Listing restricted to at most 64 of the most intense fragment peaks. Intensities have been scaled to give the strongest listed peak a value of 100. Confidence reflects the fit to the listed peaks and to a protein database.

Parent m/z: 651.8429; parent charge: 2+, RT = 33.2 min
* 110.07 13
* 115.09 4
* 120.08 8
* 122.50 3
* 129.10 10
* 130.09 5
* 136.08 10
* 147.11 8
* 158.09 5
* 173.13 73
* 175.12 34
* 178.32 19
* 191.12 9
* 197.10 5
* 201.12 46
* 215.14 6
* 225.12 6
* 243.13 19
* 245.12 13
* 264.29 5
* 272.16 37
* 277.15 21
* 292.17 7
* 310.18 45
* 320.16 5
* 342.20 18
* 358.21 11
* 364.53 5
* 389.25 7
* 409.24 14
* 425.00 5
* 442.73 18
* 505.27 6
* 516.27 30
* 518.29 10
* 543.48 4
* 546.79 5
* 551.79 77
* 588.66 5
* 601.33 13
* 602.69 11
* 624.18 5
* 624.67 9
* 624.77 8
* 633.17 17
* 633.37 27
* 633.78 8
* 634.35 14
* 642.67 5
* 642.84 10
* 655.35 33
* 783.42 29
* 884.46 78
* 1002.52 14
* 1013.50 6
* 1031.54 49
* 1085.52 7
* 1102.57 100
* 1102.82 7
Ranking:
* TVAFTQHETIR (confident, 99%)
Chemical formula: C57H91N17O18; Precursor error: -1.2 ppm; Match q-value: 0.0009
Fragment assignments:
110.07	H immonium
120.08	F immonium
158.09	y1-NH3
173.13	a2
175.12	y1
201.12	b2
215.14	internal TI
272.16	b3
320.16	internal AFT
389.25	y3
442.73	y7(2+)
516.27	y8(2+)
518.29	y4
551.79	y9(2+)
601.33	y10(2+)
642.84	precursor-H2O(2+)
655.35	y5
783.42	y6
884.46	y7
1013.50	y8-H2O
1031.54	y8
1085.52	y9-NH3
1102.57	y9

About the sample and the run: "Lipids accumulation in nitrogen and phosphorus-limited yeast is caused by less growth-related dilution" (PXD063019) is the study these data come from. The study's record names Yarrowia lipolytica and Rhodotorula toruloides. The protein sample was treated with trypsin for digestion. How were the ions fragmented? By HCD.